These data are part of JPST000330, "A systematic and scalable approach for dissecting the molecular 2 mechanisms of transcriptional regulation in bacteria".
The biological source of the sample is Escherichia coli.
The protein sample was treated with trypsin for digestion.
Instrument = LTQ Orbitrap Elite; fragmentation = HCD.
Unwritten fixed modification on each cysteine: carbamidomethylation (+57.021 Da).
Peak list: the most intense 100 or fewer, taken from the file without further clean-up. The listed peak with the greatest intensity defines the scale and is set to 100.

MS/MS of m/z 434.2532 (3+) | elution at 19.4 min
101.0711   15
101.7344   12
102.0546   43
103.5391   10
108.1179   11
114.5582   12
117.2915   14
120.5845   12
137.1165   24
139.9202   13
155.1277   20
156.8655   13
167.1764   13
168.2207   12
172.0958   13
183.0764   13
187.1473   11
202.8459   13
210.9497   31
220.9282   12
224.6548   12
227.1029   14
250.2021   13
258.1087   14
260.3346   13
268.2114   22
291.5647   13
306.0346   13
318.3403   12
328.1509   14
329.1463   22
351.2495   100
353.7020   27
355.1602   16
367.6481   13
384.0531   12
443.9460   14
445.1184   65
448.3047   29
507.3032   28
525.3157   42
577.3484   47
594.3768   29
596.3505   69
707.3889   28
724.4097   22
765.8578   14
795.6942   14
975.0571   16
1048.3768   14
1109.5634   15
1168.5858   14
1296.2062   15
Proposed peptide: K[Label:13C(6)15N(2)]LTPEQAEQIK[Label:13C(6)15N(2)]
Confidence: 99%
Other candidates: none found
Formula: C44[13C]12H97N11[15N]4O19
Precursor error: +0.7 ppm
Residues the ladder does not order: K1-L2, E8-Q9
Matched peaks: imm Q (101.0711), imm E (102.0546), y1-H2O+ (137.1165), y1+ (155.1277), b4++ (224.6548), internal-PE (227.1029), b2+ (250.2021), internal-EQ (258.1087), y2+ (268.2114), internal-TPE (328.1509), internal-EQA (329.1463), b3+ (351.2495), y6-H2O++ (353.7020), internal-PEQ (355.1602), b4+ (448.3047), y4-H2O+ (507.3032), y4+ (525.3157), b5+ (577.3484), y5+ (596.3505), y6-NH3+ (707.3889), y6+ (724.4097)